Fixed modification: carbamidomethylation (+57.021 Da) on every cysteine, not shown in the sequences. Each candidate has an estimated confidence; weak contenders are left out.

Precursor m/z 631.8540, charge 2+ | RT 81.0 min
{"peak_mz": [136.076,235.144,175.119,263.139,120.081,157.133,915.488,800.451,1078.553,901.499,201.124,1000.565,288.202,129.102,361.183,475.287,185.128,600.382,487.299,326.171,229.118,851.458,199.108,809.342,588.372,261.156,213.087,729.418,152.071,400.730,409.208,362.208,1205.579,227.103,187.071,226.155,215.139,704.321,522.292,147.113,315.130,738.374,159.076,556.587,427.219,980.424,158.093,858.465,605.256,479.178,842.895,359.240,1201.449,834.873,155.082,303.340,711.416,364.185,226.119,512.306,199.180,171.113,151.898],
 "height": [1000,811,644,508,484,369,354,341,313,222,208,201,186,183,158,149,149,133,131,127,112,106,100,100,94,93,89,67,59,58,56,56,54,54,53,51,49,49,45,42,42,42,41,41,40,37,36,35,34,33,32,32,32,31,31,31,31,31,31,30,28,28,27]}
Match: VYVTPDITLNK
Certainty: almost certain, 99%
Runners-up: nothing close
Mods: none; Formula: C58H95N13O18; Calculated monoisotopic mass: 1261.6918 Da; Mass error: +1.3 ppm; Bond coverage: 7 of 10; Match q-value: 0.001; Source protein: Calsyntenin-2 (CLSTN2, A0A2B4S5H8); Neutral mass: 1261.693 Da
Labelled peaks: 129.102 [y1-18], 136.076 [immonium Y], 147.113 [y1], 171.113 [TP-28 internal], 199.108 [TP internal], 201.124 [VT internal], 213.087 [PD internal], 215.139 [IT internal], 229.118 [DI internal], 235.144 [a2], 261.156 [y2], 263.139 [b2], 326.171 [PDI internal], 362.208 [b3], 364.185 [YVT internal], 400.730 [y7^2], 427.219 [TPDI internal], 475.287 [y4], 588.372 [y5], 800.451 [y7], 901.499 [y8], 1000.565 [y9]

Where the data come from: For digestion, trypsin was used. MS instrument: Q Exactive HF.